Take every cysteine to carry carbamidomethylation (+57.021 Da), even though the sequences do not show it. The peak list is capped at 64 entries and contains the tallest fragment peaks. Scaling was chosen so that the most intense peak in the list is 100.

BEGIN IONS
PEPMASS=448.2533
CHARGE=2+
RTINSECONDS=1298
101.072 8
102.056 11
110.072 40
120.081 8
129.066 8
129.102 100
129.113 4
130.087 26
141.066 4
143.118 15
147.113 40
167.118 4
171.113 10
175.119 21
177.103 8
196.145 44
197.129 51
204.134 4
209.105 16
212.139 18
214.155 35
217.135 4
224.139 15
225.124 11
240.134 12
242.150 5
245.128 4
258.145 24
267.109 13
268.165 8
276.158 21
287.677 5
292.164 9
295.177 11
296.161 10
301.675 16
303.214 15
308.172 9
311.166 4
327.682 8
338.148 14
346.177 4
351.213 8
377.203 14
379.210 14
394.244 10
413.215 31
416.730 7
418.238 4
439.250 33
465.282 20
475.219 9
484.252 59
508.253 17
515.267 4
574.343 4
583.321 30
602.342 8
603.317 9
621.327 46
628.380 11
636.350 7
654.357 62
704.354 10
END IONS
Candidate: QLAVAHEK
Conf.: secure
Mods: none
Formula: C39H66N12O12
Bond coverage: 6 of 7
Species: Homo sapiens
Observed mass: 894.492 Da
Stretches of unproven order: Q1-L2
Fragment ions: a1 = 101.072 | Imm-E = 102.056 | Imm-H = 110.072 | y1-H2O = 129.102 | y1-NH3 = 130.087 | internal AV-CO = 143.118 | y1 = 147.113 | internal AV = 171.113 | internal AH = 209.105 | a2 = 214.155 | b2-H2O = 224.139 | b2-NH3 = 225.124 | b2 = 242.150 | y2-H2O = 258.145 | internal HE = 267.109 | y2 = 276.158 | y5 2+ = 292.164 | b3-H2O = 295.177 | b3-NH3 = 296.161 | b6-H2O 2+ = 301.675 | internal VAH = 308.172 | y6 2+ = 327.682 | internal AHE = 338.148 | internal AVAH = 379.210 | b4-H2O = 394.244 | y3 = 413.215 | precursor-H2O 2+ = 439.250 | b5-H2O = 465.282 | y4 = 484.252 | y5 = 583.321 | b6-H2O = 602.342 | y6-H2O = 636.350 | y6 = 654.357

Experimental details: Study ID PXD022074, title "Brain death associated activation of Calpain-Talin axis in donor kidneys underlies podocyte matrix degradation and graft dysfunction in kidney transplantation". This one is from Homo sapiens. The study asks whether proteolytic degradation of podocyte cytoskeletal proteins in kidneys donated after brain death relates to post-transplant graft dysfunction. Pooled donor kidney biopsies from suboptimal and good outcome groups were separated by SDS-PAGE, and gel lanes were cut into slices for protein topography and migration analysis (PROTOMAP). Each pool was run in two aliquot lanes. Sample conditions: run type: fraction series; material: kidney cortex biopsy, pooled; fraction: gel slice 11. Proteins were subjected to digestion with trypsin. Tandem mass spectra were obtained on Q Exactive HF.